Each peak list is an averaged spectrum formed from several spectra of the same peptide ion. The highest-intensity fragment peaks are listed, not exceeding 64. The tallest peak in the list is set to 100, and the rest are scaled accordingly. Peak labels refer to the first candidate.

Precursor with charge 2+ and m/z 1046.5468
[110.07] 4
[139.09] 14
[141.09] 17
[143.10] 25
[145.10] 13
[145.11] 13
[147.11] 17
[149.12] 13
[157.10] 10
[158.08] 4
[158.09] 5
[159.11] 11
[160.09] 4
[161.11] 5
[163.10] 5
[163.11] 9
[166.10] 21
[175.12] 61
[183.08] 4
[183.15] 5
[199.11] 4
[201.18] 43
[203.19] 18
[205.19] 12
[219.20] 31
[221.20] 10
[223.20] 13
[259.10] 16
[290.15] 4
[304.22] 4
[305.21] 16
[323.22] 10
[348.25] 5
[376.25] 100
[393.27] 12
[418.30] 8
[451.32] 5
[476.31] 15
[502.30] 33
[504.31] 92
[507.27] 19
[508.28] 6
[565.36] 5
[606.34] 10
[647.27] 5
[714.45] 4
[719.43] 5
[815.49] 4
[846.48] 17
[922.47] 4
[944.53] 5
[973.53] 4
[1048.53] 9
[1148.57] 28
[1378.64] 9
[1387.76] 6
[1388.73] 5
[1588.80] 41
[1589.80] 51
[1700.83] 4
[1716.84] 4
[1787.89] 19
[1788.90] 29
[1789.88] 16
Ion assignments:
y_1: 175.12
y_2: 290.15
y_4: 502.30
y_8: 922.47
y_10: 1148.57
y_12: 1378.64
y_14: 1588.80
y_15: 1716.84
b_1: 376.25
b_2: 504.31
b_4: 714.45
b_5: 815.49
b_6: 944.53
b_10: 1388.73
y_1-NH3: 158.09
a_1: 348.25
a_2: 476.31
internal PEFASD: 647.27
intact tag: 305.21
y_14 M+1: 1589.80
Best hit: (+304.21)-AQPITEPEFASDIVDR
Confidence in the match: high, 99%
Molecular formula: C85[13C]7H146N23[15N]O31
Theoretical neutral mass: 2091.0791 Da
Cleavages seen: 10 of 15
Organism: Escherichia coli

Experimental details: Sampled organism(s): Escherichia coli. The data were collected using HCD fragmentation.